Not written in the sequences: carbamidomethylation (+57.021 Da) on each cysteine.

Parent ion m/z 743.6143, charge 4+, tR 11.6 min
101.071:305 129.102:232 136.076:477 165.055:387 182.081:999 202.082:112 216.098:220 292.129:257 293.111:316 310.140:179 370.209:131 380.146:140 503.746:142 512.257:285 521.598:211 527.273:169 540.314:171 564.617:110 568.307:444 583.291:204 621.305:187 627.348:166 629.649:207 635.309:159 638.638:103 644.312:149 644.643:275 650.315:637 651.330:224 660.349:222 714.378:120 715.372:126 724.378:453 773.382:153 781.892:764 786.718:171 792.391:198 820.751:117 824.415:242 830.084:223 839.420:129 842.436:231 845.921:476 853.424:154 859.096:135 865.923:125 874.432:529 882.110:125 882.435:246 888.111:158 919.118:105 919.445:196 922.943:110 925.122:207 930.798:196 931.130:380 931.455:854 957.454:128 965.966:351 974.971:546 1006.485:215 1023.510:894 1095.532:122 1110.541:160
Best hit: KGGKAHRGTQNPSQDQGNSPSGKGISSQY, probability 99%
Modified residues: none
Formula: C121H195N43O45
Matched intensity: 75%
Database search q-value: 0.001
Order taken from the database: K1-N11, P12-S13, P20-S21
Fragment annotation:
- 182.081: y1
- 310.140: y2
- 839.420: y8
- 1023.510: y10
- 512.257: y10^2+
- 1110.541: y11
- 568.307: b11^2+
- 660.349: b13^2+
- 724.378: b14^2+
- 781.892: b15^2+
- 521.598: b15^3+
- 845.921: b16^2+
- 874.432: b17^2+
- 583.291: b17^3+
- 931.455: b18^2+
- 621.305: b18^3+
- 974.971: b19^2+
- 650.315: b19^3+
- 1095.532: b22^2+
- 773.382: b23^3+
- 792.391: b24^3+
- 830.084: b25^3+
- 859.096: b26^3+
- 888.111: b27^3+
- 930.798: b28^3+
- 292.129: y2-H2O
- 293.111: y2-NH3
- 380.146: y3-NH3
- 1006.485: y10-NH3
- 503.746: y10-NH3^2+
- 715.372: b14-H2O^2+
- 865.923: b17-NH3^2+
- 922.943: b18-NH3^2+
- 965.966: b19-H2O^2+
- 202.082: internal-NS
- 216.098: internal-SQ
- 370.209: internal-PSGK
- 540.314: internal-PSGKGI
- 101.071: Imm-Q
- 136.076: Imm-Y
- 931.130: b28^3+ iso1

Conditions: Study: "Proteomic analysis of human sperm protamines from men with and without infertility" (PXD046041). Sampled organism(s): Homo sapiens. Recorded for this sample: material: sperm; extract: acid-extracted protamines, gel bands of protamine 1 and 2. The proteins had been digested by chymotrypsin. The instrument used was Orbitrap Fusion Lumos.